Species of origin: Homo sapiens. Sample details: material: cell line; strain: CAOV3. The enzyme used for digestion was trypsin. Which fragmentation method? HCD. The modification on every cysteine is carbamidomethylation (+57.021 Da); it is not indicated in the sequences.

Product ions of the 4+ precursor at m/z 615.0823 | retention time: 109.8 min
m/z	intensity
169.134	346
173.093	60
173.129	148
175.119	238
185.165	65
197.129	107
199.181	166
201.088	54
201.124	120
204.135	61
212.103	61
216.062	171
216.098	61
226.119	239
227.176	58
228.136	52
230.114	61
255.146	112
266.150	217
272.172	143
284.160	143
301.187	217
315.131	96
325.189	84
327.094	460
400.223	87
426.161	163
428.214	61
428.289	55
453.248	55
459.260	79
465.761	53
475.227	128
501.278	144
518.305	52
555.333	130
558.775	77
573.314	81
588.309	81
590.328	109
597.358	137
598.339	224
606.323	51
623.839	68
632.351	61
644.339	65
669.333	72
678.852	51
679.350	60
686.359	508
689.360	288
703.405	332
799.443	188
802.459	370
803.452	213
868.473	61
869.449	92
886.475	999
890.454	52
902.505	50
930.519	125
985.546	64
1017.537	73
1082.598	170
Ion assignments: {"int PV-CO": 169.134, "int SL-CO": 173.129, "y1": 175.119, "int PV": 197.129, "int SL": 201.124, "int QT-H2O": 212.103, "int QS": 216.098, "b2": 226.119, "int QV": 228.136, "int QT": 230.114, "y2-NH3": 255.146, "int PVS-H2O": 266.150, "y2": 272.172, "int PVS": 284.160, "b3": 325.189, "int LANT": 400.223, "b4": 453.248, "b8++": 465.761, "y4": 501.278, "b10++": 573.314, "b11++": 623.839, "y6-NH3": 669.333, "b12-H2O++": 678.852, "b12-NH3++": 679.350, "y6": 686.359, "y7": 799.443, "b7": 802.459, "y8-H2O": 868.473, "y8-NH3": 869.449, "y8": 886.475, "b8": 930.519, "y9": 985.546, "y10": 1082.598}
Proposed peptide: PQVQLHVQSQTQPVSLANTQPR isolated at M+1, strong
Explained intensity: 58%
Source protein: Zyxin (ZYX, Q15942)
Protein positions: 232-253
Order taken from the database: P1-Q2, L5-V7, S9-Q10, A17-N18, T19-Q20